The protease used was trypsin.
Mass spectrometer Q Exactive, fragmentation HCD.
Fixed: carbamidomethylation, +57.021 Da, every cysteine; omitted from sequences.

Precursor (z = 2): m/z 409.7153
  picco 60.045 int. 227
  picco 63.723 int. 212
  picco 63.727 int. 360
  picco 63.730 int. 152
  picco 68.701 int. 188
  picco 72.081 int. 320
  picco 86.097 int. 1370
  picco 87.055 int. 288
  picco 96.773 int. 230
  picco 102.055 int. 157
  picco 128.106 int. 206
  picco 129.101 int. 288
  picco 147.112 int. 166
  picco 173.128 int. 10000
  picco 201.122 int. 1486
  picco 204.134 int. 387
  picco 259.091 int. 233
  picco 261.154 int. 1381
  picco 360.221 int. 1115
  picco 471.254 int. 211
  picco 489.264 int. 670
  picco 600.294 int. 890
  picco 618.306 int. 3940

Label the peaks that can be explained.
y1 +K 147.112
y2 +G 204.134
y3 +G 261.154
y4 +V 360.221
y5 +E 489.264
y6 +E 618.306
b2 +SI 201.122
y1-H2O 129.101
y5-H2O 471.254
y6-H2O 600.294
a1 60.045
a2 173.128
EE internal 259.091
immonium V 72.081
immonium L/I 86.097
immonium E 102.055

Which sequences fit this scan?
SIEEVGGK
Estimated confidence: very high

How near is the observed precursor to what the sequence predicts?
From the calculated m/z, 409.7164, an error of -2.6 ppm follows.